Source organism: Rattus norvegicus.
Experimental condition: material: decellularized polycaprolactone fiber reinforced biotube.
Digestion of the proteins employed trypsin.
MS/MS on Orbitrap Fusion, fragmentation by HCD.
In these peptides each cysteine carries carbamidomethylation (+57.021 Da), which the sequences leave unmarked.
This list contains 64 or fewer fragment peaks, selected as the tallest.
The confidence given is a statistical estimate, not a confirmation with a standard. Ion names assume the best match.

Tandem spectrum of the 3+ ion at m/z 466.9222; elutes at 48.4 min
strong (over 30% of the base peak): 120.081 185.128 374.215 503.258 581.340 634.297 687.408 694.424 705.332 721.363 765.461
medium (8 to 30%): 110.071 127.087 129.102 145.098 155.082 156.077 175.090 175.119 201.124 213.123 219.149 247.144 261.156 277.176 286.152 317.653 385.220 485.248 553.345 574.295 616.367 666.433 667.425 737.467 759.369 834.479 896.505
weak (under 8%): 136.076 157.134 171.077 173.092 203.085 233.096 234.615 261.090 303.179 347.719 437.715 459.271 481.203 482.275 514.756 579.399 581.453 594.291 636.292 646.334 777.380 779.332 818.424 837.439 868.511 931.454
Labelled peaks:
y1 +R	175.12
y2 +Q	303.18
y3 +A	374.22
y4 +E	503.26
y5 +M	634.30
y5++	317.65
y6 +A	705.33
y7 +L	818.42
b3 +DLR	385.22
b4 +P	482.28
b5 +V	581.34
b6 +L	694.42
b6++	347.72
b7 +A	765.46
b8 +M	896.51
y2-NH3	286.15
y4-H2O	485.25
a2	201.12
a5	553.35
a6	666.43
a7	737.47
a8	868.51
LA-CO internal	157.13
AM-CO internal	175.09
LA internal	185.13
AM internal	203.09
ME-CO internal	233.10
ME internal	261.09
Rank 1: DLRPVLAMEAQR (0.99)
PTMs: none
Chemical formula: C59H103N19O18S
Theoretical neutral mass: 1397.7449 Da
Error: -0.1 ppm
Explained intensity: 66%
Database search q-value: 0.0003
Source protein: Integrin subunit alpha D (Itgam, A0A0G2K4L8)
Protein positions: 748-759
Order not fixed by the main ion series: D1-R3